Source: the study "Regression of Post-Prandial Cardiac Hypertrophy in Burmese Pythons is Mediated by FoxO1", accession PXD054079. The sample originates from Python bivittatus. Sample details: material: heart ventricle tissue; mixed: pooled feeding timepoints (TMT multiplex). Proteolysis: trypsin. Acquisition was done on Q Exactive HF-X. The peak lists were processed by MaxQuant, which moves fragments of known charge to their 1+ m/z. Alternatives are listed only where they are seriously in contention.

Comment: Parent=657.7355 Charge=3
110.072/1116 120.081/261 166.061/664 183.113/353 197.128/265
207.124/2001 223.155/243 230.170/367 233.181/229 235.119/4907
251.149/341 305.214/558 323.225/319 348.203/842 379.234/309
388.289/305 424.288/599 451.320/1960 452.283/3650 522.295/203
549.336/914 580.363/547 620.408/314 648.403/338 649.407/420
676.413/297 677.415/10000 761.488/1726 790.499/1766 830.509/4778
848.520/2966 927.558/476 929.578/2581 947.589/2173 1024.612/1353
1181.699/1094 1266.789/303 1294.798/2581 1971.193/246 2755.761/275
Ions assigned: y3+ = 677.415 | internal PH = 235.119 | b5-H2O+ = 830.509 | b1+ = 452.283 | b5+ = 848.520 | b6-H2O+ = 929.578 | b6+ = 947.589 | internal PH-CO = 207.124 | y1+ = 451.320 | y4+ = 790.499 | b4+ = 761.488 | y6+ = 1024.612 | Imm-H = 110.072 | b8+ = 1181.699 | b2+ = 549.336 | internal PHL = 348.203 | a1+ = 424.288 | tag ion = 305.214 | y2+ = 580.363 | y5+ = 927.558 | internal HL = 251.149 | b3+ = 648.403 | a3+ = 620.408 | internal PV = 197.128 | Imm-F = 120.081 | parent+ = 1971.193 | internal HL-CO = 223.155
Likeliest peptide: (+304.21)-FPVISVPHLPEK(+304.21)
Confidence in the match: 99%
Runners-up: none
Share of listed intensity explained: 88%
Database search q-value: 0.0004
Species: Python bivittatus
Precursor neutral mass: 1970.185 Da
Residues whose order the peaks leave open: none